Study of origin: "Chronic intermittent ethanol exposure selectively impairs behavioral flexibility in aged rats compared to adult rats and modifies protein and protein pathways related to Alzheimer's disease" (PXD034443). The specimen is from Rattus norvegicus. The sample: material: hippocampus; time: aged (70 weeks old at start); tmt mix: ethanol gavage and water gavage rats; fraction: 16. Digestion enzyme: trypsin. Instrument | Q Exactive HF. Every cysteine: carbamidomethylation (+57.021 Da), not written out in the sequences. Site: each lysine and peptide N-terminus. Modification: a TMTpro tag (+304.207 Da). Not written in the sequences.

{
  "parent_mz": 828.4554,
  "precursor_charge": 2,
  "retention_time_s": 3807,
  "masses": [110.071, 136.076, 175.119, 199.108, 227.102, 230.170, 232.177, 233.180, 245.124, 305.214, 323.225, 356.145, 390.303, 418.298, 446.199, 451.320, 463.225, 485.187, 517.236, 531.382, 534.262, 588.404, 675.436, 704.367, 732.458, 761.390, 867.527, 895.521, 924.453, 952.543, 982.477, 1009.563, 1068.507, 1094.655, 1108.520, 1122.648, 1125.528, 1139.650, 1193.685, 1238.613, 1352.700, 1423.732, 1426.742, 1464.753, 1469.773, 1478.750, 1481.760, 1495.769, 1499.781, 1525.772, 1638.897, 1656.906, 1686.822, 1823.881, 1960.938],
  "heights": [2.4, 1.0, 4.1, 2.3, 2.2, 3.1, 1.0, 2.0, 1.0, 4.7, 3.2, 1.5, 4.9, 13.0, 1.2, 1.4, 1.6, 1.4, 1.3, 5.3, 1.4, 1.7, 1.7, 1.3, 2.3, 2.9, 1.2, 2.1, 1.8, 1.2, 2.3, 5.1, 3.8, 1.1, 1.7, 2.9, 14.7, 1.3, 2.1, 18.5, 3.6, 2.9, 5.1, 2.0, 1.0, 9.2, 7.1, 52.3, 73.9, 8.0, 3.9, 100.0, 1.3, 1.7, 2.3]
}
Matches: {"LLGSGYGGLAGGSSR": "99%"}
Chemical formula: C65[13C]7H119N19[15N]2O23
Mass error: -0.0 ppm
Bonds covered: 11 of 14
Taxon: Rattus norvegicus
Observed mass: 1654.896 Da
Fragment assignments: y1 175.119, y5 463.225, y6 534.262, y8 704.367, y9 761.390, y10 924.453, y12 1068.507, y13 1125.528, y14 1238.613, b1 418.298, b2 531.382, b3 588.404, b4 675.436, b5 732.458, b6 895.521, b7 952.543, b8 1009.563, b9 1122.648, b10 1193.685, y2-NH3 245.124, y5-NH3 446.199, y6-NH3 517.236, a1 390.303, a6 867.527, a9 1094.655, imm(Y) 136.076, cleaved tag 305.214